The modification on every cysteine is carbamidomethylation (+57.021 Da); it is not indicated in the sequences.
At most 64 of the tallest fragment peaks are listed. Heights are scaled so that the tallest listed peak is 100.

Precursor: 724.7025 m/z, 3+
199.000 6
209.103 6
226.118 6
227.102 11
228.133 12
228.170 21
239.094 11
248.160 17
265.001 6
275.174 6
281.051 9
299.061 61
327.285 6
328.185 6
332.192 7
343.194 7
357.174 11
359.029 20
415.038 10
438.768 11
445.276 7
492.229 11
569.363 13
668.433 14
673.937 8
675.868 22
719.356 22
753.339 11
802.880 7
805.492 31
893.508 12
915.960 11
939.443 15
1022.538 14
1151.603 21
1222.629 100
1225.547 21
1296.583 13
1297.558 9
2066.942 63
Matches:
* KDVLIVHAAGNDGYNIDETK [0.99]
Molecular formula: C94H150N26O33
Calculated mass: 2171.0859 Da
Observed mass: 2171.086 Da
Order not fixed by the main ion series: K1-V3, A9-D12, G13-Y14, N15-I16, D17-E18, T19-K20
Peak identities: b2-H2O 226.12, b2-NH3 227.10, y2 248.16, DVL internal 328.19, b3 343.19, b8^2 438.77, y4 492.23, b5 569.36, b6 668.43, y6 719.36, b7 805.49, y8 939.44, y12 1296.58

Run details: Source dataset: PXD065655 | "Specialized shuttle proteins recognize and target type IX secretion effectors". Source species: Flavobacterium johnsoniae. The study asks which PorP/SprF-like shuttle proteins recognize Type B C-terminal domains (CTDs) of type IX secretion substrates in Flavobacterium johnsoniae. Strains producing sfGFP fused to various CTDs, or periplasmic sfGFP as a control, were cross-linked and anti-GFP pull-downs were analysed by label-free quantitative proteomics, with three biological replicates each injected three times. Recorded for this sample: strain: CJ1827 (streptomycin-resistant derivative of ATCC 17061); material: cell lysate; medium: Casitone Yeast Extract (CYE); extract: anti-GFP co-immunoprecipitation after DSSO cross-linking. Digestion: trypsin. Data acquired on Q Exactive Plus. The peak lists were processed by MaxQuant, which moves fragments of known charge to their 1+ m/z.